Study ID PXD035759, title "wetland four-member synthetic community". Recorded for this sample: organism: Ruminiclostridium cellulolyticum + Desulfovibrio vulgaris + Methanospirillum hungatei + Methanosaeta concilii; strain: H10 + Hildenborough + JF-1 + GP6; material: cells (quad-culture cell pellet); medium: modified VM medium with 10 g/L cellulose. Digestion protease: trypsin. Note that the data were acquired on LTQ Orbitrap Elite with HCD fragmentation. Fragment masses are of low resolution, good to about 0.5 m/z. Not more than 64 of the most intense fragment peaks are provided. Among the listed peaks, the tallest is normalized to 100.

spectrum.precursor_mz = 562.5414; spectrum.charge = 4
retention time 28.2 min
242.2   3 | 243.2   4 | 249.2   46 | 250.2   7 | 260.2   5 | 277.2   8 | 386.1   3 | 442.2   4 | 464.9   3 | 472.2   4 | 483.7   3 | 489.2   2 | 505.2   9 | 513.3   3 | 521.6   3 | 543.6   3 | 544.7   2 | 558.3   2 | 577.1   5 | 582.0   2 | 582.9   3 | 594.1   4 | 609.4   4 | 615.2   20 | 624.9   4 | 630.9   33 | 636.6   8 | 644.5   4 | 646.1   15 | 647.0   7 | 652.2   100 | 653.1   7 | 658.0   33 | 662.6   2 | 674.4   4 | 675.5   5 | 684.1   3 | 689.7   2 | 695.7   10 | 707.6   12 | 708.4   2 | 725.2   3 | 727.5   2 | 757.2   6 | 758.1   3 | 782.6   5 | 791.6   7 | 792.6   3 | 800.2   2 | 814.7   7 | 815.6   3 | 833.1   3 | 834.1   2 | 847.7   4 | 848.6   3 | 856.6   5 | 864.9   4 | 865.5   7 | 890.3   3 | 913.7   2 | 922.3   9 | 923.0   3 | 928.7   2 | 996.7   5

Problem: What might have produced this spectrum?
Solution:
1) YIQNTDVGKGNEHM(ox)ATVILK | 99%

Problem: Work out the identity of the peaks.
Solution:
| m/z | ion |
|---|---|
| 249.2 | a(2) |
| 260.2 | y(2) |
| 277.2 | b(2) |
| 505.2 | y(14) 3+ |
| 615.2 | y(11) 2+ or y(17) 3+ |
| 644.5 | y(6) |
| 658.0 | y(18) 3+ |
| 695.7 | y(19) 3+ |
| 707.6 | y(13) 2+ |
| 791.6 | y(7) |
| 792.6 | y(7) 13C |
| 922.3 | y(17) 2+ |
| 928.7 | y(8) |

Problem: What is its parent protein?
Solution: Cytochrome b5 (Ccel_0362, B8I5T0, Ruminiclostridium cellulolyticum), residues 73 to 92.

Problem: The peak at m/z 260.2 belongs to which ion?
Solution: The ion y(2) accounts for m/z 260.2: the last 2 residues (LK), charge 1+.